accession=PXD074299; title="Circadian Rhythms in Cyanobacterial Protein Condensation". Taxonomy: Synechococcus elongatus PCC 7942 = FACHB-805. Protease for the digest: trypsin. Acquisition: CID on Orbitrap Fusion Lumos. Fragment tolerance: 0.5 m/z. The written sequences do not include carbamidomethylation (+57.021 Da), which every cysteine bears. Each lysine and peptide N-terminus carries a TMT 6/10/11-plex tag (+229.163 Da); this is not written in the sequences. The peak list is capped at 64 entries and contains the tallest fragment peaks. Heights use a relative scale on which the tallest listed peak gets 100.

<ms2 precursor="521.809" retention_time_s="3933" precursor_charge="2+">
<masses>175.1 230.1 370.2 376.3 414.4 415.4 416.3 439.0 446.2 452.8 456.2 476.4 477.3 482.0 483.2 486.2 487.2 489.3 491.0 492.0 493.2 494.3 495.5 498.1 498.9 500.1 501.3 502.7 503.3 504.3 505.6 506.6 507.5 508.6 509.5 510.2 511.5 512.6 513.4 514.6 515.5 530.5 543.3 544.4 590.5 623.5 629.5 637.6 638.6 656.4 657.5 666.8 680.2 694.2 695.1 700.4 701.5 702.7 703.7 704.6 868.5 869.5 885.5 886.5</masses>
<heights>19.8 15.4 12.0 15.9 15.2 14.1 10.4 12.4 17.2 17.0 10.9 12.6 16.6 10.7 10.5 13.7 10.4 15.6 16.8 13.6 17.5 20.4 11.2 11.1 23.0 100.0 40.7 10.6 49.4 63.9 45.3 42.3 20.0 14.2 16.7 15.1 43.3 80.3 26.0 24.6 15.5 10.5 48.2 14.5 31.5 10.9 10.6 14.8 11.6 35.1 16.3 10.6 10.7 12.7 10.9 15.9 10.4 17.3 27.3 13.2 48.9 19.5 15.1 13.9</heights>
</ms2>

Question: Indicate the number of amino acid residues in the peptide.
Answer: 7 residues.

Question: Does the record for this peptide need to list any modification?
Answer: None to report.

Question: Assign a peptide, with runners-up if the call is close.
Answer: {"LAELPDR": "99%"}

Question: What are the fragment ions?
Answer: {"175.1": "y1 +R", "500.1": "y4 +LPD", "700.4": "y6 +AE", "414.4": "b2 +LA", "543.3": "b3 +E", "656.4": "b4 +L", "868.5": "b6 +PD", "370.2": "y3-17", "483.2": "y4-17", "512.6": "parent-18(2+)", "544.4": "b3 M+1", "657.5": "b4 M+1", "869.5": "b6 M+1"}

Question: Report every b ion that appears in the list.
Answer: b2, b3, b4 and b6.

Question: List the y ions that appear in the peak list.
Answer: y1, y4 and y6.

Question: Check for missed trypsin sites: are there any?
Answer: Zero missed sites.